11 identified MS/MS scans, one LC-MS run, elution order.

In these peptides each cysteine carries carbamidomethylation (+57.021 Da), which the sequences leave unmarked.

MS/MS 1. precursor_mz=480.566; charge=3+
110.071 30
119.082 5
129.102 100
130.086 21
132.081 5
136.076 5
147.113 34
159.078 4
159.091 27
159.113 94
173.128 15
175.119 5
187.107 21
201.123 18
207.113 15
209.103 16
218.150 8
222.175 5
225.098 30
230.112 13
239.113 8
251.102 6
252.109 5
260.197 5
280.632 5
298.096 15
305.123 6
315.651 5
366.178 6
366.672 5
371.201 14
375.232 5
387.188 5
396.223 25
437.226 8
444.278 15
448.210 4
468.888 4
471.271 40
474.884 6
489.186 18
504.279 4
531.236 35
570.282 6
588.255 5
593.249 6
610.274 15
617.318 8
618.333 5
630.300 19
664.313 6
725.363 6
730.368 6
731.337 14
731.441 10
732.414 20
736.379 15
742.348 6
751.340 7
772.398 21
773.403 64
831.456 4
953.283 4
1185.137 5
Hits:
- WNHATVTVCHSK - very strong, 99%
Assigned peaks:
110.071 30 H immonium
119.082 5 none
129.102 100 y(1)-H2O
130.086 21 y(1)-NH3
132.081 5 none
136.076 5 none
147.113 34 y(1)
159.078 4 none
159.091 27 W immonium
159.113 94 none
173.128 15 none
175.119 5 none
187.107 21 none
201.123 18 none
207.113 15 none
209.103 16 none
218.150 8 none
222.175 5 none
225.098 30 none
230.112 13 none
239.113 8 none
251.102 6 none
252.109 5 none
260.197 5 none
280.632 5 none
298.096 15 none
305.123 6 none
315.651 5 y(5)²⁺
366.178 6 y(6)²⁺
366.672 5 none
371.201 14 y(3)
375.232 5 none
387.188 5 none
396.223 25 none
437.226 8 none
444.278 15 none
448.210 4 none
468.888 4 none
471.271 40 none
474.884 6 precursor-NH3³⁺
489.186 18 none
504.279 4 none
531.236 35 y(4)
570.282 6 y(10)²⁺
588.255 5 none
593.249 6 b(5)-NH3
610.274 15 b(5)
617.318 8 none
618.333 5 none
630.300 19 y(5)
664.313 6 none
725.363 6 none
730.368 6 none
731.337 14 y(6)
731.441 10 none
732.414 20 none
736.379 15 none
742.348 6 none
751.340 7 none
772.398 21 none
773.403 64 none
831.456 4 none
953.283 4 none
1185.137 5 none

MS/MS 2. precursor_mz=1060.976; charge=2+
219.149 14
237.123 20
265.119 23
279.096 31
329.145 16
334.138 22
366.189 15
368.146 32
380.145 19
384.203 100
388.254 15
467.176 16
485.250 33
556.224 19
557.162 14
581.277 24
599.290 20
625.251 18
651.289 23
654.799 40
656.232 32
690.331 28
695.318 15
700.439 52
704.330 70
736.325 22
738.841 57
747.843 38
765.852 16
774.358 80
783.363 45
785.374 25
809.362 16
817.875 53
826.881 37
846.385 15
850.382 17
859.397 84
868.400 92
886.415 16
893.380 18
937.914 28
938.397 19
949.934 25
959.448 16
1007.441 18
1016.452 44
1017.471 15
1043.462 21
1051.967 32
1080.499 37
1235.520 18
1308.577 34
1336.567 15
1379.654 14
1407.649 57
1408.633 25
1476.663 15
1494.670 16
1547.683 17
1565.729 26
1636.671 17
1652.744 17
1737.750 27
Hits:
- FVHTNWTGHGGNVSASTYDA - very strong, 99%
Assigned peaks:
219.149 14 a(2)
237.123 20 int TY-CO
265.119 23 int TY
279.096 31 int YD
329.145 16 none
334.138 22 none
366.189 15 b(3)-H2O
368.146 32 y(3)
380.145 19 int TYD
384.203 100 b(3)
388.254 15 none
467.176 16 int STYD
485.250 33 b(4)
556.224 19 y(5)
557.162 14 none
581.277 24 b(5)-H2O
599.290 20 b(5)
625.251 18 none
651.289 23 none
654.799 40 b(12)²⁺
656.232 32 none
690.331 28 none
695.318 15 b(13)-H2O²⁺
700.439 52 none
704.330 70 b(13)²⁺
736.325 22 none
738.841 57 b(14)-H2O²⁺
747.843 38 b(14)²⁺
765.852 16 none
774.358 80 b(15)-H2O²⁺
783.363 45 b(15)²⁺
785.374 25 b(6)
809.362 16 none
817.875 53 b(16)-H2O²⁺
826.881 37 b(16)²⁺
846.385 15 none
850.382 17 none
859.397 84 none
868.400 92 b(7)-H2O
886.415 16 b(7)
893.380 18 none
937.914 28 y(18)²⁺
938.397 19 none
949.934 25 b(18)-H2O²⁺
959.448 16 none
1007.441 18 b(19)-H2O²⁺
1016.452 44 b(19)²⁺
1017.471 15 none
1043.462 21 none
1051.967 32 precursor-H2O²⁺
1080.499 37 b(9)
1235.520 18 y(13)
1308.577 34 b(12)
1336.567 15 y(14)
1379.654 14 a(13)
1407.649 57 b(13)
1408.633 25 none
1476.663 15 b(14)-H2O
1494.670 16 b(14)
1547.683 17 b(15)-H2O
1565.729 26 b(15)
1636.671 17 y(16)
1652.744 17 b(16)
1737.750 27 y(17)

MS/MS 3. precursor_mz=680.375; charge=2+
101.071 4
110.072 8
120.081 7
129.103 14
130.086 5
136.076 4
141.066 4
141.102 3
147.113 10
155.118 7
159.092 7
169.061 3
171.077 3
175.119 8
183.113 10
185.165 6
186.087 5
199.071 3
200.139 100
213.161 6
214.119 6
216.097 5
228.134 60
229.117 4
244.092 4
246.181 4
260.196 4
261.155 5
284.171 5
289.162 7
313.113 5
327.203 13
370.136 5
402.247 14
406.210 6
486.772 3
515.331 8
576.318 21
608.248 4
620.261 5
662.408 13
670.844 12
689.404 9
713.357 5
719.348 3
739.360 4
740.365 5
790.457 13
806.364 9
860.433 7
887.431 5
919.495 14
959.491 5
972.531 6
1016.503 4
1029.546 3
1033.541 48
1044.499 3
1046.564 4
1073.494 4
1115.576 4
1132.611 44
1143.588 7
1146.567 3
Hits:
- NIVNEQFILNR - very strong, 99%
Assigned peaks:
101.071 4 Q immonium
110.072 8 none
120.081 7 F immonium
129.103 14 none
130.086 5 none
136.076 4 none
141.066 4 none
141.102 3 none
147.113 10 none
155.118 7 none
159.092 7 none
169.061 3 none
171.077 3 none
175.119 8 y(1)
183.113 10 none
185.165 6 int IV-CO
186.087 5 none
199.071 3 none
200.139 100 a(2)
213.161 6 int IV
214.119 6 int VN
216.097 5 int NE-CO
228.134 60 b(2)
229.117 4 none
244.092 4 int NE
246.181 4 none
260.196 4 none
261.155 5 none
284.171 5 none
289.162 7 y(2)
313.113 5 none
327.203 13 b(3)
370.136 5 none
402.247 14 y(3)
406.210 6 none
486.772 3 none
515.331 8 y(4)
576.318 21 none
608.248 4 none
620.261 5 none
662.408 13 none
670.844 12 none
689.404 9 none
713.357 5 none
719.348 3 none
739.360 4 none
740.365 5 none
790.457 13 y(6)
806.364 9 none
860.433 7 none
887.431 5 none
919.495 14 y(7)
959.491 5 none
972.531 6 none
1016.503 4 none
1029.546 3 none
1033.541 48 y(8)
1044.499 3 none
1046.564 4 none
1073.494 4 none
1115.576 4 y(9)-NH3
1132.611 44 y(9)
1143.588 7 none
1146.567 3 none

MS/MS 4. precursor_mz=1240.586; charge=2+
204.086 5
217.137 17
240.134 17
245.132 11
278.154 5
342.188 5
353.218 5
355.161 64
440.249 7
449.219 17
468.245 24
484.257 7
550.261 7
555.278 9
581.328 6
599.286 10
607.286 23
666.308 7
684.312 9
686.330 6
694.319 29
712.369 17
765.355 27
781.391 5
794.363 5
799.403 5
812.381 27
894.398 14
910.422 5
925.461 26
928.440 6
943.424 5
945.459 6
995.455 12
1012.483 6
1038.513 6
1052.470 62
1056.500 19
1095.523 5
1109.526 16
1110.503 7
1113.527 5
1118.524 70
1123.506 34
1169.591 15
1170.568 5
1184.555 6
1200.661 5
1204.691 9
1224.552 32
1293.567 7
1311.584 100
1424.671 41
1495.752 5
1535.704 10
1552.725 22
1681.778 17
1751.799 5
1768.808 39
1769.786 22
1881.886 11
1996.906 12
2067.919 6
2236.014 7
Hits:
- IMPAADLSEQISTAGTEASGTGNMK - very strong, 99%
Assigned peaks:
204.086 5 none
217.137 17 a(2)
240.134 17 int PAA
245.132 11 b(2)
278.154 5 y(2)
342.188 5 b(3)
353.218 5 none
355.161 64 int PAAD
440.249 7 none
449.219 17 y(4)
468.245 24 int PAADL
484.257 7 b(5)
550.261 7 y(5)
555.278 9 int PAADLS
581.328 6 none
599.286 10 b(6)
607.286 23 y(6)
666.308 7 none
684.312 9 none
686.330 6 none
694.319 29 y(7)
712.369 17 b(7)
765.355 27 y(8)
781.391 5 b(8)-H2O
794.363 5 none
799.403 5 b(8)
812.381 27 none
894.398 14 y(9)
910.422 5 none
925.461 26 none
928.440 6 b(9)
943.424 5 none
945.459 6 none
995.455 12 y(10)
1012.483 6 none
1038.513 6 none
1052.470 62 y(11)
1056.500 19 b(10)
1095.523 5 none
1109.526 16 y(23)-H2O²⁺
1110.503 7 none
1113.527 5 none
1118.524 70 y(23)²⁺
1123.506 34 y(12)
1169.591 15 b(11)
1170.568 5 none
1184.555 6 none
1200.661 5 none
1204.691 9 none
1224.552 32 y(13)
1293.567 7 y(14)-H2O
1311.584 100 y(14)
1424.671 41 y(15)
1495.752 5 none
1535.704 10 y(16)-NH3
1552.725 22 y(16)
1681.778 17 y(17)
1751.799 5 none
1768.808 39 y(18)
1769.786 22 none
1881.886 11 y(19)
1996.906 12 y(20)
2067.919 6 none
2236.014 7 none

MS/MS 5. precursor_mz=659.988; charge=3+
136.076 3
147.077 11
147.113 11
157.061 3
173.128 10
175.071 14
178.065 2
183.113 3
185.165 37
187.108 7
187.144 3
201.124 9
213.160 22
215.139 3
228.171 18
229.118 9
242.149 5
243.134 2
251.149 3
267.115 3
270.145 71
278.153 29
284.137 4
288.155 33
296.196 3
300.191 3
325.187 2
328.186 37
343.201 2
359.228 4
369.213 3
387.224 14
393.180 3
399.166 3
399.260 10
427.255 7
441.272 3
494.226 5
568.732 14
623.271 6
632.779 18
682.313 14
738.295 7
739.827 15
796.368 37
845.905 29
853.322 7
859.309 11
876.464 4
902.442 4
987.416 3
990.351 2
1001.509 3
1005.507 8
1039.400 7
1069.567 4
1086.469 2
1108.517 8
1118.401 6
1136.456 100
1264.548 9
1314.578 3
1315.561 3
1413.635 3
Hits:
- SSIVLDVKPWDDETDMK - very strong, 99%
Assigned peaks:
136.076 3 none
147.077 11 a(2)
147.113 11 y(1)
157.061 3 b(2)-H2O
173.128 10 int SI-CO
175.071 14 b(2)
178.065 2 none
183.113 3 int SI-H2O
185.165 37 int IV-CO
187.108 7 none
187.144 3 none
201.124 9 int SI
213.160 22 int IV
215.139 3 none
228.171 18 int VK
229.118 9 int LD
242.149 5 none
243.134 2 none
251.149 3 none
267.115 3 none
270.145 71 b(3)-H2O
278.153 29 y(2)
284.137 4 int PW
288.155 33 b(3)
296.196 3 none
300.191 3 int SIV
325.187 2 none
328.186 37 int VLD
343.201 2 none
359.228 4 a(4)
369.213 3 b(4)-H2O
387.224 14 b(4)
393.180 3 y(3)
399.166 3 int PWD
399.260 10 none
427.255 7 int VLDV
441.272 3 int IVLD
494.226 5 y(4)
568.732 14 y(9)²⁺
623.271 6 y(5)
632.779 18 y(10)²⁺
682.313 14 y(11)²⁺
738.295 7 y(6)
739.827 15 y(12)²⁺
796.368 37 y(13)²⁺
845.905 29 y(14)²⁺
853.322 7 y(7)
859.309 11 none
876.464 4 none
902.442 4 y(15)²⁺
987.416 3 none
990.351 2 none
1001.509 3 none
1005.507 8 none
1039.400 7 y(8)
1069.567 4 none
1086.469 2 none
1108.517 8 none
1118.401 6 none
1136.456 100 y(9)
1264.548 9 y(10)
1314.578 3 none
1315.561 3 none
1413.635 3 none

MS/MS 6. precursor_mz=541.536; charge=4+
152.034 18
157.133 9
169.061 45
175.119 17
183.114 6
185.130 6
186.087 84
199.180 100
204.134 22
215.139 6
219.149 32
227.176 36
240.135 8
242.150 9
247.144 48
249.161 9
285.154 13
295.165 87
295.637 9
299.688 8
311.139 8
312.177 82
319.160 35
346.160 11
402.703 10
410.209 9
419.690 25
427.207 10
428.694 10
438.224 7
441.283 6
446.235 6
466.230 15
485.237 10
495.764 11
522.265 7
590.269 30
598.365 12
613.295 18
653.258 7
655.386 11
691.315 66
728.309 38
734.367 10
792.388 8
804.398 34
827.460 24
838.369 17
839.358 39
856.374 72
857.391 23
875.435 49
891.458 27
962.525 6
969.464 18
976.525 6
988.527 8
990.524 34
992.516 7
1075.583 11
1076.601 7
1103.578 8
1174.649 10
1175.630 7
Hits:
- GQVVIRPMMYIALTYDHR - very strong, 99%
Assigned peaks:
152.034 18 none
157.133 9 none
169.061 45 b(2)-NH3
175.119 17 y(1)
183.114 6 none
185.130 6 none
186.087 84 b(2)
199.180 100 none
204.134 22 none
215.139 6 none
219.149 32 none
227.176 36 none
240.135 8 none
242.150 9 none
247.144 48 none
249.161 9 none
285.154 13 b(3)
295.165 87 none
295.637 9 y(4)²⁺
299.688 8 none
311.139 8 none
312.177 82 y(2)
319.160 35 none
346.160 11 y(5)²⁺
402.703 10 y(6)²⁺
410.209 9 none
419.690 25 none
427.207 10 y(3)
428.694 10 none
438.224 7 y(7)²⁺
441.283 6 none
446.235 6 none
466.230 15 none
485.237 10 none
495.764 11 none
522.265 7 none
590.269 30 y(4)
598.365 12 none
613.295 18 none
653.258 7 none
655.386 11 none
691.315 66 y(5)
728.309 38 none
734.367 10 none
792.388 8 none
804.398 34 y(6)
827.460 24 none
838.369 17 none
839.358 39 none
856.374 72 none
857.391 23 none
875.435 49 y(7)
891.458 27 none
962.525 6 none
969.464 18 none
976.525 6 none
988.527 8 y(8)
990.524 34 none
992.516 7 none
1075.583 11 none
1076.601 7 none
1103.578 8 none
1174.649 10 none
1175.630 7 none

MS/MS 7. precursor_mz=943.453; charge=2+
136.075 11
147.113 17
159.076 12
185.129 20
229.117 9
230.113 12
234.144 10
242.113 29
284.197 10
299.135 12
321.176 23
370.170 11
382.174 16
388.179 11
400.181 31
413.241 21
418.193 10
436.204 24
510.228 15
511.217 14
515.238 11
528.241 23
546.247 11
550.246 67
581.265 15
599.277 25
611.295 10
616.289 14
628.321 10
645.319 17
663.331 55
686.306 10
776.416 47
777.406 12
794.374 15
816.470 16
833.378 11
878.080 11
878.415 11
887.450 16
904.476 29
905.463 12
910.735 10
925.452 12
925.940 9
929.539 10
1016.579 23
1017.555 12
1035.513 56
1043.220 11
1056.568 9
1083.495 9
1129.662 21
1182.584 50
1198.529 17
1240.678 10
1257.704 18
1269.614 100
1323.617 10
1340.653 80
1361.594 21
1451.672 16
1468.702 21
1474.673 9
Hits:
- GTTGTQASFMQLLNDSSK - very strong, 99%
Assigned peaks:
136.075 11 none
147.113 17 y(1)
159.076 12 b(2)
185.129 20 none
229.117 9 none
230.113 12 int TQ
234.144 10 y(2)
242.113 29 b(3)-H2O
284.197 10 none
299.135 12 b(4)-H2O
321.176 23 y(3)
370.170 11 none
382.174 16 none
388.179 11 none
400.181 31 b(5)-H2O
413.241 21 none
418.193 10 b(5)
436.204 24 y(4)
510.228 15 none
511.217 14 none
515.238 11 none
528.241 23 b(6)-H2O
546.247 11 b(6)
550.246 67 y(5)
581.265 15 none
599.277 25 b(7)-H2O
611.295 10 none
616.289 14 none
628.321 10 none
645.319 17 y(6)-H2O
663.331 55 y(6)
686.306 10 b(8)-H2O
776.416 47 y(7)
777.406 12 none
794.374 15 none
816.470 16 none
833.378 11 b(9)-H2O
878.080 11 none
878.415 11 none
887.450 16 y(8)-NH3
904.476 29 y(8)
905.463 12 none
910.735 10 none
925.452 12 none
925.940 9 none
929.539 10 none
1016.579 23 none
1017.555 12 none
1035.513 56 y(9)
1043.220 11 none
1056.568 9 none
1083.495 9 none
1129.662 21 none
1182.584 50 y(10)
1198.529 17 none
1240.678 10 none
1257.704 18 none
1269.614 100 y(11)
1323.617 10 y(12)-NH3
1340.653 80 y(12)
1361.594 21 none
1451.672 16 y(13)-NH3
1468.702 21 y(13)
1474.673 9 none

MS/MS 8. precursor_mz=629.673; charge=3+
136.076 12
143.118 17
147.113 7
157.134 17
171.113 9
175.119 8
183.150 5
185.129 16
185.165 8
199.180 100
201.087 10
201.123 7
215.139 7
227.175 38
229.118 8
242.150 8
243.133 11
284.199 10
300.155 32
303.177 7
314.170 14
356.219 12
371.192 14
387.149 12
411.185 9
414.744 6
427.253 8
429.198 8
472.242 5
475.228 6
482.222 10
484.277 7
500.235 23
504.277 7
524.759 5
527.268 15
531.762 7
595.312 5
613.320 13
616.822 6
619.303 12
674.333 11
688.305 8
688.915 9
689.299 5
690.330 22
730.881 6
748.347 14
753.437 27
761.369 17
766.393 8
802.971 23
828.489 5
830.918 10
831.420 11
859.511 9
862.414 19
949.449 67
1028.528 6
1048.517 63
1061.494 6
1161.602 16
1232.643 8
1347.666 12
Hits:
- IIEAIDAIVSTAYSHQR - very strong, 99%
Assigned peaks:
136.076 12 Y immonium
143.118 17 none
147.113 7 none
157.134 17 int AI-CO
171.113 9 none
175.119 8 y(1)
183.150 5 none
185.129 16 int AI
185.165 8 none
199.180 100 a(2)
201.087 10 int EA
201.123 7 int ID-CO
215.139 7 int IE-CO
227.175 38 b(2)
229.118 8 int ID
242.150 8 none
243.133 11 int IE
284.199 10 int AIV
300.155 32 int AID
303.177 7 y(2)
314.170 14 int IEA
356.219 12 b(3)
371.192 14 int AIDA
387.149 12 none
411.185 9 none
414.744 6 none
427.253 8 b(4)
429.198 8 int EAID
472.242 5 none
475.228 6 y(8)²⁺
482.222 10 none
484.277 7 none
500.235 23 none
504.277 7 none
524.759 5 y(9)²⁺
527.268 15 y(4)
531.762 7 none
595.312 5 none
613.320 13 none
616.822 6 y(11)²⁺
619.303 12 none
674.333 11 y(12)²⁺
688.305 8 none
688.915 9 none
689.299 5 none
690.330 22 y(5)
730.881 6 y(13)²⁺
748.347 14 none
753.437 27 none
761.369 17 y(6)
766.393 8 y(14)²⁺
802.971 23 none
828.489 5 none
830.918 10 y(15)²⁺
831.420 11 y(15)²⁺ 13C
859.511 9 none
862.414 19 y(7)
949.449 67 y(8)
1028.528 6 none
1048.517 63 y(9)
1061.494 6 none
1161.602 16 y(10)
1232.643 8 y(11)
1347.666 12 y(12)

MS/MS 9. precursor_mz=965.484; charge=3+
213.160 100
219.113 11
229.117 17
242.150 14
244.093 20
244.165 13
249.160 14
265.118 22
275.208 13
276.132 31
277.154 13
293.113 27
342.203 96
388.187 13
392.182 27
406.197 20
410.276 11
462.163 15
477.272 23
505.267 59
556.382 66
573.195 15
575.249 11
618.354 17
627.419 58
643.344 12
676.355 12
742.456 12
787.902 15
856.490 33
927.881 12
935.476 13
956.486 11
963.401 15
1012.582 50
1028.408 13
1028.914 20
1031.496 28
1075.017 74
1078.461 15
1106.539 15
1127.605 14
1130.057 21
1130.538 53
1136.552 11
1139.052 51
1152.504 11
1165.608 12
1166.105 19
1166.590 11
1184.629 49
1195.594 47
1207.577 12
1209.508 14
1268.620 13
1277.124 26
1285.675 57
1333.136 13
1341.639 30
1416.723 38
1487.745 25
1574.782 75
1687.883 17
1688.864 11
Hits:
- IVEYLQSMNEISAMTGDGVNDAPALKK - very strong, 99%
Assigned peaks:
213.160 100 b(2)
219.113 11 none
229.117 17 int VE
242.150 14 int LQ
244.093 20 int NE
244.165 13 none
249.160 14 int YL-CO
265.118 22 int EY-CO
275.208 13 y(2)
276.132 31 none
277.154 13 int YL
293.113 27 int EY
342.203 96 b(3)
388.187 13 int EYL-H2O
392.182 27 int VEY
406.197 20 int EYL
410.276 11 int PALK
462.163 15 int SMNE
477.272 23 a(4)
505.267 59 b(4)
556.382 66 y(5)
573.195 15 none
575.249 11 none
618.354 17 b(5)
627.419 58 y(6)
643.344 12 y(13)²⁺
676.355 12 none
742.456 12 y(7)
787.902 15 y(16)²⁺
856.490 33 y(8)
927.881 12 none
935.476 13 none
956.486 11 none
963.401 15 none
1012.582 50 y(10)
1028.408 13 none
1028.914 20 none
1031.496 28 y(20)²⁺
1075.017 74 y(21)²⁺
1078.461 15 none
1106.539 15 none
1127.605 14 y(11)
1130.057 21 y(22)-H2O²⁺
1130.538 53 y(22)-NH3²⁺
1136.552 11 none
1139.052 51 y(22)²⁺
1152.504 11 none
1165.608 12 none
1166.105 19 none
1166.590 11 none
1184.629 49 y(12)
1195.594 47 y(23)²⁺
1207.577 12 b(10)
1209.508 14 none
1268.620 13 y(24)-NH3²⁺
1277.124 26 y(24)²⁺
1285.675 57 y(13)
1333.136 13 y(25)-NH3²⁺
1341.639 30 y(25)²⁺
1416.723 38 y(14)
1487.745 25 y(15)
1574.782 75 y(16)
1687.883 17 y(17)
1688.864 11 none

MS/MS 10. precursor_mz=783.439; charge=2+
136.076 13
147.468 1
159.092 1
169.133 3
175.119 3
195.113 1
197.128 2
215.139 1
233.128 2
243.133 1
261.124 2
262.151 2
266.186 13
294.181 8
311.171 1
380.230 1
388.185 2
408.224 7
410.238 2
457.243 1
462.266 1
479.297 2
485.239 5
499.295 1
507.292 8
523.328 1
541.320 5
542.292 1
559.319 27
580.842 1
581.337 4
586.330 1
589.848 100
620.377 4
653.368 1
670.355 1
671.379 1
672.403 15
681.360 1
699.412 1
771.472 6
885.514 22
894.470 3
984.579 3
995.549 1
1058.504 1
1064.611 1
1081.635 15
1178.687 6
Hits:
- [Gln->pyro-Glu]-QIYPPVNVLPSLSR - very strong, 99%
Assigned peaks:
136.076 13 Y immonium
147.468 1 none
159.092 1 none
169.133 3 none
175.119 3 y(1)
195.113 1 int PP
197.128 2 a(2)
215.139 1 none
233.128 2 int YP-CO
243.133 1 none
261.124 2 int YP
262.151 2 y(2)
266.186 13 none
294.181 8 int PPV
311.171 1 int PVN
380.230 1 none
388.185 2 b(3)
408.224 7 int PPVN
410.238 2 int PVNV
457.243 1 a(4)
462.266 1 y(4)
479.297 2 none
485.239 5 b(4)
499.295 1 none
507.292 8 int PPVNV
523.328 1 none
541.320 5 y(10)²⁺
542.292 1 y(5)-NH3
559.319 27 y(5)
580.842 1 y(11)-H2O²⁺
581.337 4 y(11)-NH3²⁺
586.330 1 none
589.848 100 y(11)²⁺
620.377 4 int PPVNVL
653.368 1 a(6)
670.355 1 none
671.379 1 y(12)²⁺
672.403 15 y(6)
681.360 1 b(6)
699.412 1 none
771.472 6 y(7)
885.514 22 y(8)
894.470 3 b(8)
984.579 3 y(9)
995.549 1 none
1058.504 1 none
1064.611 1 y(10)-NH3
1081.635 15 y(10)
1178.687 6 y(11)

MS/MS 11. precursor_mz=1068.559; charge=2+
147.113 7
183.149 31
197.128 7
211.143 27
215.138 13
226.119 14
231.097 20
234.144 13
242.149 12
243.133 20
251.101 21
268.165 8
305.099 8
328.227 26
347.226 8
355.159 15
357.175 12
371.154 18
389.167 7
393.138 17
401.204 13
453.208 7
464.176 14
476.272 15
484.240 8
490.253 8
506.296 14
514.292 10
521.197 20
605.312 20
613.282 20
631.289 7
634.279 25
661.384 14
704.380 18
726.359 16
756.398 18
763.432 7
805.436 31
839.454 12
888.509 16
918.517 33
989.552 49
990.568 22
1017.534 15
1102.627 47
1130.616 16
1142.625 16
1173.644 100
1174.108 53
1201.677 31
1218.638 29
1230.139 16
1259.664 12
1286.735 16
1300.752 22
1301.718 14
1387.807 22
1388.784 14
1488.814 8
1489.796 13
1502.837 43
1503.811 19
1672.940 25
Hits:
- DYGGAGLDTLALALTVEEISK - very strong, 99%
Assigned peaks:
147.113 7 y(1)
183.149 31 none
197.128 7 none
211.143 27 none
215.138 13 none
226.119 14 none
231.097 20 none
234.144 13 y(2)
242.149 12 int AGL
243.133 20 none
251.101 21 a(2)
268.165 8 none
305.099 8 none
328.227 26 none
347.226 8 y(3)
355.159 15 none
357.175 12 int AGLD
371.154 18 none
389.167 7 none
393.138 17 b(4)
401.204 13 int DTLA
453.208 7 none
464.176 14 b(5)
476.272 15 y(4)
484.240 8 none
490.253 8 none
506.296 14 none
514.292 10 none
521.197 20 b(6)
605.312 20 y(5)
613.282 20 none
631.289 7 none
634.279 25 b(7)
661.384 14 none
704.380 18 y(6)
726.359 16 none
756.398 18 none
763.432 7 none
805.436 31 y(7)
839.454 12 none
888.509 16 none
918.517 33 y(8)
989.552 49 y(9)
990.568 22 none
1017.534 15 none
1102.627 47 y(10)
1130.616 16 none
1142.625 16 none
1173.644 100 none
1174.108 53 none
1201.677 31 none
1218.638 29 none
1230.139 16 none
1259.664 12 none
1286.735 16 y(12)
1300.752 22 none
1301.718 14 none
1387.807 22 y(13)
1388.784 14 none
1488.814 8 none
1489.796 13 none
1502.837 43 y(14)
1503.811 19 none
1672.940 25 y(16)

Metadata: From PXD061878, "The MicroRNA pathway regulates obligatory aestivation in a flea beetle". The sample originates from Psylliodes chrysocephalus. The peptides result from digestion with trypsin. The spectra come from Q Exactive, and fragmentation was by HCD.